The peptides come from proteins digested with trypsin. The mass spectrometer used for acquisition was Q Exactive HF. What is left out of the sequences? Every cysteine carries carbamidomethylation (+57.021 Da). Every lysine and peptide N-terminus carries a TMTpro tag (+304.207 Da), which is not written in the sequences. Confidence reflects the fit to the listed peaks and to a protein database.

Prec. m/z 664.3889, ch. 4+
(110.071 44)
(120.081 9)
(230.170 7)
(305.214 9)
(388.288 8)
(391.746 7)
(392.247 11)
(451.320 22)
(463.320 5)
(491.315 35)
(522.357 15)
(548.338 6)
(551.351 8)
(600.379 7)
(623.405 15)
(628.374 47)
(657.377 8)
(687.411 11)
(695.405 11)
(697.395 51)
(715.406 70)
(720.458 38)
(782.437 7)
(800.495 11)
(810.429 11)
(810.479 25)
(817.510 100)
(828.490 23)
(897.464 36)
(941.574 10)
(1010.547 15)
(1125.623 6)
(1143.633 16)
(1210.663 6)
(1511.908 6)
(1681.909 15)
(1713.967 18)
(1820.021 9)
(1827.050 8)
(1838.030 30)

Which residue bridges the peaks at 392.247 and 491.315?
A residue mass of 99.068, that of valine (V), matches the observed gap of 99.068.

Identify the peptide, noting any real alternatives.
1. SVHSLISDFKDPPTAK (very high, 99%)

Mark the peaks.
imm H 110.071; imm F 120.081; cleaved tag 305.214; b1 392.247; y1 451.320; a2 463.320; b2 491.315; y2 522.357; internal KD 548.338; a3 600.379; y3 623.405; b3 628.374; a4 687.411; internal DFK 695.405; b4-H2O 697.395; b4 715.406; y4 720.458; internal SDFK 782.437; a5 800.495; internal DFKD 810.429; b5-H2O 810.479; y5 817.510; b5 828.490; b6 941.574; b8-H2O 1125.623; b8 1143.633; y8 1511.908; y10 1713.967; b11-H2O 1820.021; y11 1827.050; b11 1838.030

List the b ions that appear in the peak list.
b1, b2, b3, b4, b5, b6, b8 and b11.

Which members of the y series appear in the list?
y1, y2, y3, y4, y5, y8, y10 and y11.

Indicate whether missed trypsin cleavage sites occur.
1 altogether: after K10.